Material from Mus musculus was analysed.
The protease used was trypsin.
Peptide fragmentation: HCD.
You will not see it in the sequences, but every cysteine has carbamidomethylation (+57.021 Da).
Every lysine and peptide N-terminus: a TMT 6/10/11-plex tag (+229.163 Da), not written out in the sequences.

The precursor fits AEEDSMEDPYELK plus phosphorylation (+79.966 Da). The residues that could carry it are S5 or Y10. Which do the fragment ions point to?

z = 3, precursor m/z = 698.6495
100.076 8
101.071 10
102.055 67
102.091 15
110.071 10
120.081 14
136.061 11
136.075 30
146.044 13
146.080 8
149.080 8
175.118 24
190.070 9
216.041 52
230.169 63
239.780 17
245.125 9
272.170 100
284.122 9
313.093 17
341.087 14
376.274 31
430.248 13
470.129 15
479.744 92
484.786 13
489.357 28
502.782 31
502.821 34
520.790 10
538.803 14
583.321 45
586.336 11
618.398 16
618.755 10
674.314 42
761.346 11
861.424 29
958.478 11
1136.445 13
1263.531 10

A modification at Y10 accounts for y(5)++ at 479.744, y(4) at 861.424 and b(8) at 1136.445, whereas one at S5 does not. The site turns out to be Y10: AEEDSMEDPY[+79.9663]ELK.

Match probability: 99%
Interpreted peaks:
ion	m/z
y(1)	376.274
y(2)	489.357
y(3)	618.398
y(4)	861.424
y(5)	958.478
y(5)++	479.744
b(2)	430.248
b(4)	674.314
b(5)	761.346
b(8)	1136.445
int PY[+79.9663]E	470.129
imm(E)	102.055
imm(Y)	136.075
imm(Y(ph))	216.041
whole tag	230.169